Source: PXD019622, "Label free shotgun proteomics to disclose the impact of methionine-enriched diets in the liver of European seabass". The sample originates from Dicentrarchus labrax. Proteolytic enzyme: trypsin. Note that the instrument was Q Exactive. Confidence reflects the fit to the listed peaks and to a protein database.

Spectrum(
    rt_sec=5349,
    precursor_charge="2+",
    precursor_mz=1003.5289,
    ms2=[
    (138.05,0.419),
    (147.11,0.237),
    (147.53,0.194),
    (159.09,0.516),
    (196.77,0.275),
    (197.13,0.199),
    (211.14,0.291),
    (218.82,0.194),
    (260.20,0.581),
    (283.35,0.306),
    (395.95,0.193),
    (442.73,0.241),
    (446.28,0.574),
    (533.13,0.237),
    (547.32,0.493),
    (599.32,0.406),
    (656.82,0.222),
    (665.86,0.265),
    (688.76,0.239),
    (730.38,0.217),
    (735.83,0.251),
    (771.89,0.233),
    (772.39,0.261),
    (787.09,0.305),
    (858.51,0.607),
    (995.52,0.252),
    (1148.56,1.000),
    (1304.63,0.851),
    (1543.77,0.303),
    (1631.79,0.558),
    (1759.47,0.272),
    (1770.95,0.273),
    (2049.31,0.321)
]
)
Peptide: REALEKEYEPLTTWLK [90%]
Calculated mass: 2005.0520 Da; Matched intensity: 49%; Cleavages seen: 6 of 15; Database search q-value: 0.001; Order not shown by the fragments: R1-E5, K6-E9, P10-T12
Explained peaks:
147.11	y1
159.09	immonium W
211.14	int(PL)
260.20	y2
446.28	y3
547.32	y4
599.32	b5
730.38	b12 2+
771.89	b13-H2O 2+
772.39	b13-NH3 2+
858.51	y7
1148.56	b9
1543.77	b13-NH3